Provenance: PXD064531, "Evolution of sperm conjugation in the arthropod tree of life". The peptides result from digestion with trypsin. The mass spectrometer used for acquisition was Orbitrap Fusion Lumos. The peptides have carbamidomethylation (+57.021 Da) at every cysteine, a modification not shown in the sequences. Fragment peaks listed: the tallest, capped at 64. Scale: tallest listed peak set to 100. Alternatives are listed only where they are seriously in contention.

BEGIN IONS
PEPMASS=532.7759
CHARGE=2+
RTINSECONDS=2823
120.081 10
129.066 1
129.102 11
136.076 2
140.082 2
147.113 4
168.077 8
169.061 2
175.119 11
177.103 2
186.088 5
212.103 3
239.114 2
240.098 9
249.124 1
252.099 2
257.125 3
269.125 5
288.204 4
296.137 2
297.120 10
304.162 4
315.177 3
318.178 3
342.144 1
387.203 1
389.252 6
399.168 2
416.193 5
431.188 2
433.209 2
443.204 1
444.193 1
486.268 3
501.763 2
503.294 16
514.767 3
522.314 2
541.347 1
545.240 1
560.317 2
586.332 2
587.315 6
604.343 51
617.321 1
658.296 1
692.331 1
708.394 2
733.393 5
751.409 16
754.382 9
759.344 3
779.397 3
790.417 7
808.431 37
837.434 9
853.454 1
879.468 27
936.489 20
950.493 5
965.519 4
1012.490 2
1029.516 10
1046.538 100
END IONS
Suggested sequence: QGAGFTNTIR, probability 0.99
Chemical formula: C45H73N15O15
Calculated mass: 1063.5411 Da
Precursor mass error: -3.6 ppm
Matched intensity: 56%
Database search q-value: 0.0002
Stretches of unproven order: none
Peak identities: {"175.119": "y1", "288.204": "y2", "389.252": "y3", "503.294": "y4", "604.343": "y5", "751.409": "y6", "808.431": "y7", "879.468": "y8", "936.489": "y9", "186.088": "b2", "257.125": "b3", "486.268": "y4-NH3", "586.332": "y5-H2O", "587.315": "y5-NH3", "733.393": "y6-H2O", "790.417": "y7-H2O", "168.077": "b2-H2O", "169.061": "b2-NH3", "239.114": "b3-H2O", "240.098": "b3-NH3", "296.137": "b4-H2O", "297.120": "b4-NH3", "443.204": "b5-H2O", "444.193": "b5-NH3", "545.240": "b6-NH3", "658.296": "b7-H2O", "759.344": "b8-H2O", "129.066": "internal GA", "249.124": "internal FT", "120.081": "immonium F"}